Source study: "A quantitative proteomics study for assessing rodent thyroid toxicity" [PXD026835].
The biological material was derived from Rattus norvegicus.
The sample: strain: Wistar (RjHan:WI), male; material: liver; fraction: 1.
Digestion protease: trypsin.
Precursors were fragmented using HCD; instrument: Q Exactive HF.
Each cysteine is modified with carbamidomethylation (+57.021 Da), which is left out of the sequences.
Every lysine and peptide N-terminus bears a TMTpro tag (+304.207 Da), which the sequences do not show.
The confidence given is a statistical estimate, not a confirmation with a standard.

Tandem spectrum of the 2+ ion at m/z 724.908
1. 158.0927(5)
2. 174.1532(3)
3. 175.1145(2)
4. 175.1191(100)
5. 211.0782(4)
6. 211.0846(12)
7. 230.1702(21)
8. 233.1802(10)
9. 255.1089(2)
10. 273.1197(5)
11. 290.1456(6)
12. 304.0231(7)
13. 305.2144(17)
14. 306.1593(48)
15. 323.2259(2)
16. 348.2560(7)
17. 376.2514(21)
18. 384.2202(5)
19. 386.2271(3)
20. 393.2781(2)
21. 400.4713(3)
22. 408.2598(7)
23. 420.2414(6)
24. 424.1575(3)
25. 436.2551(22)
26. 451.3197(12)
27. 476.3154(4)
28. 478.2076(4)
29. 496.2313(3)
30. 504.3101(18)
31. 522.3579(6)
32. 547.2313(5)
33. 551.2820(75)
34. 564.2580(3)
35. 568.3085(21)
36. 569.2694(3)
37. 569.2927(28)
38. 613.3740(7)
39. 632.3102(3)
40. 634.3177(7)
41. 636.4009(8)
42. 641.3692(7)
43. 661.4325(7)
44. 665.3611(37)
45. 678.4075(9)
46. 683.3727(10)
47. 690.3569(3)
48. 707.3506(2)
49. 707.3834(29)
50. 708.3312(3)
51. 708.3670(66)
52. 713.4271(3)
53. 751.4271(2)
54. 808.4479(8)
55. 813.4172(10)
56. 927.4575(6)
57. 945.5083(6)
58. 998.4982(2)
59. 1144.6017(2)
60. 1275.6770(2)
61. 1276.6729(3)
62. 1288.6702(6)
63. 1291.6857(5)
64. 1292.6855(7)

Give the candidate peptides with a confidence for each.
AQHGDNAK (99%)

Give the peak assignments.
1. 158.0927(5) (?)
2. 174.1532(3) (?)
3. 175.1145(2) (?)
4. 175.1191(100) (?)
5. 211.0782(4) (?)
6. 211.0846(12) (?)
7. 230.1702(21) (?)
8. 233.1802(10) (?)
9. 255.1089(2) (?)
10. 273.1197(5) (?)
11. 290.1456(6) (?)
12. 304.0231(7) (?)
13. 305.2144(17) (intact tag)
14. 306.1593(48) (?)
15. 323.2259(2) (?)
16. 348.2560(7) (a1)
17. 376.2514(21) (b1)
18. 384.2202(5) (?)
19. 386.2271(3) (?)
20. 393.2781(2) (?)
21. 400.4713(3) (?)
22. 408.2598(7) (?)
23. 420.2414(6) (?)
24. 424.1575(3) (?)
25. 436.2551(22) (?)
26. 451.3197(12) (y1)
27. 476.3154(4) (a2)
28. 478.2076(4) (?)
29. 496.2313(3) (?)
30. 504.3101(18) (b2)
31. 522.3579(6) (y2)
32. 547.2313(5) (?)
33. 551.2820(75) (?)
34. 564.2580(3) (?)
35. 568.3085(21) (?)
36. 569.2694(3) (?)
37. 569.2927(28) (?)
38. 613.3740(7) (a3)
39. 632.3102(3) (?)
40. 634.3177(7) (?)
41. 636.4009(8) (y3)
42. 641.3692(7) (b3)
43. 661.4325(7) (?)
44. 665.3611(37) (?)
45. 678.4075(9) (?)
46. 683.3727(10) (?)
47. 690.3569(3) (?)
48. 707.3506(2) (?)
49. 707.3834(29) (?)
50. 708.3312(3) (?)
51. 708.3670(66) (?)
52. 713.4271(3) (?)
53. 751.4271(2) (y4)
54. 808.4479(8) (y5)
55. 813.4172(10) (b5)
56. 927.4575(6) (b6)
57. 945.5083(6) (y6)
58. 998.4982(2) (b7)
59. 1144.6017(2) (?)
60. 1275.6770(2) (?)
61. 1276.6729(3) (?)
62. 1288.6702(6) (?)
63. 1291.6857(5) (?)
64. 1292.6855(7) (?)

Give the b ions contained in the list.
b1, b2, b3, b5, b6 and b7.